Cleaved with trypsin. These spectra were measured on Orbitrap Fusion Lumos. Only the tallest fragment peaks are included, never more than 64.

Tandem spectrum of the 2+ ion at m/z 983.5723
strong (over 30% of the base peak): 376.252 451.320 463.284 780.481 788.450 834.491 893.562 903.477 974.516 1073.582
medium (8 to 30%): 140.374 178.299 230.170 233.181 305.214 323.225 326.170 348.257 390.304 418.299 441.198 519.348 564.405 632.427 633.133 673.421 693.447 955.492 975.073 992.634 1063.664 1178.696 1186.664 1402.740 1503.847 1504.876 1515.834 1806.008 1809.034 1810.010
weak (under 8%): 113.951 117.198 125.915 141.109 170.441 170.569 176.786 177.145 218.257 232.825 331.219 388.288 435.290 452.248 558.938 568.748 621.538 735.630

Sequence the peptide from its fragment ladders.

With a charge of 2+, the precursor at m/z 983.5723 amounts to 1965.130 Da as a neutral molecule.

y ions: C-terminus first, starting mass water plus a proton (19.018):
y1 451.320: +432.302 = K(+304.21)
y2 564.405: +113.085 = L/I
y3 693.447: +129.042 = E
y4 780.481: +87.034 = S
y5 893.562: +113.081 = L/I
y6 992.634: +99.072 = V
y7 1063.664: +71.030 = A
y8 1178.696: +115.032 = D
Gap between the last y ion and the whole peptide (MH+): 787.44 = residues not identified by this step

b series | from N-terminus | start H+ (1.007):
b1 376.252: +375.245 = A with the terminal +304.21
b2 463.284: +87.032 = S
b4 673.421: +210.137 = a gap that may be L/I + P (this step gives no order)
b5 788.450: +115.029 = D
b6 903.477: +115.027 = D
b7 974.516: +71.039 = A
b8 1073.582: +99.066 = V
b9 1186.664: +113.082 = L/I
b11 1402.740: +216.076 = a gap that may be C + L/I, or D + T, or E + S (this step gives no order)
b12 1515.834: +113.094 = L/I
From the last b ion to the whole peptide (MH+ - H2O): 432.29 = K(+304.21)

Sequence with mass gaps: (+304.21)-AS[210.137 Da]DDAVLSELK(+304.21). I and L are not distinguished.

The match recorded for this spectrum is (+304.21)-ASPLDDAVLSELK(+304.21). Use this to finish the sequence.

- PL: calculated 210.137, observed 210.137
The whole peptide comes to 1965.128 Da, against 1965.130 measured.

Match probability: 99%
Assigned peaks:
305.214 whole tag
326.170 int PLD
348.257 a1
376.252 b1
435.290 a2
441.198 int PLDD
451.320 y1
463.284 b2
564.405 y2
673.421 b4
693.447 y3
780.481 y4
788.450 b5
893.562 y5
903.477 b6
974.516 b7
992.634 y6
1063.664 y7
1073.582 b8
1178.696 y8
1186.664 b9
1402.740 b11
1515.834 b12